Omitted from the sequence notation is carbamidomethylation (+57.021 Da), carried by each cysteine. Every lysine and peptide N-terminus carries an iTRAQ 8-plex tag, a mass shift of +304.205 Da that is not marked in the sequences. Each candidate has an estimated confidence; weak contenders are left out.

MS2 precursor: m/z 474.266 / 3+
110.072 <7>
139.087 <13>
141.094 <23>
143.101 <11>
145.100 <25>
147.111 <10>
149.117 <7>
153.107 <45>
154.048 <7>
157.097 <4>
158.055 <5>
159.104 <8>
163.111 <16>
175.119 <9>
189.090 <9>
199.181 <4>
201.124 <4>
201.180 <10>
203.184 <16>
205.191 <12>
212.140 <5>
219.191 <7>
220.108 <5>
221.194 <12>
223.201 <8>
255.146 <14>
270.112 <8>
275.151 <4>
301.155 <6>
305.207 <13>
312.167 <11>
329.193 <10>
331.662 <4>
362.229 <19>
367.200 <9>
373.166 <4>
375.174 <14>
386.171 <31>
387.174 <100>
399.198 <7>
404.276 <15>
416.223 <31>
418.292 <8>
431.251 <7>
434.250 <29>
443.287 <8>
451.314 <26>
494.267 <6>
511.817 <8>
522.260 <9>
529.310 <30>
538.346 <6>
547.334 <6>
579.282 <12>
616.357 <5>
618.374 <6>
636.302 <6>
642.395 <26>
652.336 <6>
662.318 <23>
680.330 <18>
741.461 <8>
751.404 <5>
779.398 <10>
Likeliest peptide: GCGTVLLSGPR
Conf.: 0.99
Elemental formula: C53[13C]7H105N18[15N]O18S; Share of listed intensity explained: 30%; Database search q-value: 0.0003; Observed mass: 1419.776 Da
Peaks accounted for:
y4+ 416.223
y5+ 529.310
y6+ 642.395
b4-H2O+ 662.318
b1+ 362.229
b4+ 680.330
y2-NH3+ 255.146
b3+ 579.282
y3-NH3+ 312.167
y3+ 329.193
b5+ 779.398
y1+ 175.119
b2+ 522.260
y7+ 741.461
y4-NH3+ 399.198
a2+ 494.267
a4+ 652.336
a5+ 751.404

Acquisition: Sampled organism(s): Sus scrofa domesticus. Experimental condition: run type: fraction series; strain: Duroc x Landrace x Large White crossbred; material: longissimus dorsi skeletal muscle; multiplexed diets: control (1.31% lysine), lysine deficiency (0.83% lysine), lysine rescue, pooled reference; fraction: 8. Peptides were generated by digestion with trypsin. The peptide ions were fragmented by HCD; the mass spectrometer was Orbitrap Fusion.